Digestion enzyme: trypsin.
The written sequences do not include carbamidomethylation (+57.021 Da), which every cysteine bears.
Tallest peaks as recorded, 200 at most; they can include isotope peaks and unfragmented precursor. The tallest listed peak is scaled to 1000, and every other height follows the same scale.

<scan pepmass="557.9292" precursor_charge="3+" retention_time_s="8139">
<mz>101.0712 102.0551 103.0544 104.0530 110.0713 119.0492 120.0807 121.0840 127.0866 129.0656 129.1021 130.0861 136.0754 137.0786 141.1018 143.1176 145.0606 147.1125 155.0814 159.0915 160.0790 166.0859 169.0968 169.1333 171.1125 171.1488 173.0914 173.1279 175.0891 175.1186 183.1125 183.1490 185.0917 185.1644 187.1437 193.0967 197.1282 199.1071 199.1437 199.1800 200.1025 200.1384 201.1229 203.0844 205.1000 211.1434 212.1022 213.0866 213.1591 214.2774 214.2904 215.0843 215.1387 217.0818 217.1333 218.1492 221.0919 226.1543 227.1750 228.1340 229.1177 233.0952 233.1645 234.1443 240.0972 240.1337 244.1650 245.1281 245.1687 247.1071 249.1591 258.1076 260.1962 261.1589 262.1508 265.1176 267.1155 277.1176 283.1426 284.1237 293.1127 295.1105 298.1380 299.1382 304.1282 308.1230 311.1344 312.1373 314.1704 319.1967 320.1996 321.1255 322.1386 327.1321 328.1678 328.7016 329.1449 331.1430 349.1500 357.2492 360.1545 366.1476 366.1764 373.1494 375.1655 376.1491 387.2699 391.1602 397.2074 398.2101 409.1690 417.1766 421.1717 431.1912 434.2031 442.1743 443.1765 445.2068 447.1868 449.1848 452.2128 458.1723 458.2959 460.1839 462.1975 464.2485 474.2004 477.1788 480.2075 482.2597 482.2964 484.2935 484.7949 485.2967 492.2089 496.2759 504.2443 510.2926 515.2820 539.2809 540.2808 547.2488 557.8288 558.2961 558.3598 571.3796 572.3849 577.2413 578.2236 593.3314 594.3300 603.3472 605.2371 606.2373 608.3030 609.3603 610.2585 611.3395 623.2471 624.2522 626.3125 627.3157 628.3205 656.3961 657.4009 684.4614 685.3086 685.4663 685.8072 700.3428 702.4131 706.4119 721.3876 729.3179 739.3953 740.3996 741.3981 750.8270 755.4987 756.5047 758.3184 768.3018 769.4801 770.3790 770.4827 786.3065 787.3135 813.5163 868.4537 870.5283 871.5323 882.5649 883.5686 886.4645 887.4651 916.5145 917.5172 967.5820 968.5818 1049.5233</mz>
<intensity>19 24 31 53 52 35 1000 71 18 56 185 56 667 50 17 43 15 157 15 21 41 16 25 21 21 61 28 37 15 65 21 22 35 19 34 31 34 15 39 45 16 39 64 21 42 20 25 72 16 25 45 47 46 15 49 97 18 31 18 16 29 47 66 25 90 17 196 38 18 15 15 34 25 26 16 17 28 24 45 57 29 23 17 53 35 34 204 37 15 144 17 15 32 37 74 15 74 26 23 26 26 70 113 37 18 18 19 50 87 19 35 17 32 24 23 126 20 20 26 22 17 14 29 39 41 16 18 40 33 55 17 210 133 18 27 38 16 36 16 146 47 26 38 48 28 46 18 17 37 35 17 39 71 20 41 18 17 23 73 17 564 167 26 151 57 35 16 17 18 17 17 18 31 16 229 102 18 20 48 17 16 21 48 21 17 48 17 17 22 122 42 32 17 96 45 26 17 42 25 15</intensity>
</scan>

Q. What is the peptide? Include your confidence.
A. EQAMYYFLSGYTAK
Conf.: 0.99
Not ruled out: none close

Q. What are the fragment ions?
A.
| m/z | ion |
|---|---|
| 101.0712 | immonium Q |
| 102.0551 | a(1) |
| 104.0530 | immonium M |
| 120.0807 | immonium F |
| 121.0840 | immonium F iso1 |
| 129.1021 | y(1)-H2O |
| 130.0861 | y(1)-NH3 |
| 136.0754 | immonium Y |
| 137.0786 | immonium Y iso1 |
| 145.0606 | internal SG |
| 147.1125 | y(1) |
| 155.0814 | internal TA-H2O |
| 173.0914 | internal TA |
| 175.0891 | internal AM-CO |
| 193.0967 | internal GY-CO |
| 200.1025 | internal QA |
| 200.1384 | y(2)-H2O |
| 201.1229 | y(2)-NH3 |
| 203.0844 | internal AM |
| 218.1492 | y(2) |
| 221.0919 | internal GY |
| 233.1645 | internal FL-CO |
| 240.0972 | b(2)-H2O |
| 247.1071 | internal YT-H2O |
| 258.1076 | b(2) |
| 261.1589 | internal FL |
| 265.1176 | internal YT |
| 267.1155 | internal MY-CO |
| 295.1105 | internal MY |
| 299.1382 | internal YY-CO |
| 304.1282 | internal GYT-H2O |
| 308.1230 | internal SGY |
| 311.1344 | b(3)-H2O |
| 312.1373 | b(3)-H2O iso1 |
| 319.1967 | y(3) |
| 320.1996 | y(3) iso1 |
| 322.1386 | internal GYT |
| 327.1321 | internal YY |
| 329.1449 | b(3) |
| 331.1430 | internal QAM |
| 366.1476 | internal AMY |
| 409.1690 | internal SGYT |
| 442.1743 | b(4)-H2O |
| 443.1765 | b(4)-H2O iso1 |
| 458.1723 | internal MYY |
| 460.1839 | b(4) |
| 464.2485 | y(4)-H2O |
| 474.2004 | internal YYF |
| 482.2597 | y(4) |
| 539.2809 | y(5) |
| 540.2808 | y(5) iso1 |
| 605.2371 | b(5)-H2O |
| 606.2373 | b(5)-H2O iso1 |
| 608.3030 | y(6)-H2O |
| 623.2471 | b(5) |
| 624.2522 | b(5) iso1 |
| 626.3125 | y(6) |
| 627.3157 | y(6) iso1 |
| 628.3205 | y(6) iso2 |
| 721.3876 | y(7)-H2O |
| 739.3953 | y(7) |
| 740.3996 | y(7) iso1 |
| 741.3981 | y(7) iso2 |
| 758.3184 | a(6) |
| 768.3018 | b(6)-H2O |
| 786.3065 | b(6) |
| 787.3135 | b(6) iso1 |
| 868.4537 | y(8)-H2O |
| 886.4645 | y(8) |
| 887.4651 | y(8) iso1 |
| 1049.5233 | y(9) |

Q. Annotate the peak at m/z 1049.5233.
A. That's y(9) at m/z 1049.5233, in other words the last 9 residues (YFLSGYTAK), charge 1+.

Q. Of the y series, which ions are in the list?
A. y1, y2, y3, y4, y5, y6, y7, y8 and y9.

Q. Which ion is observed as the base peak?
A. The peak at m/z 120.0807 comes from immonium F, that is, the immonium ion of phenylalanine.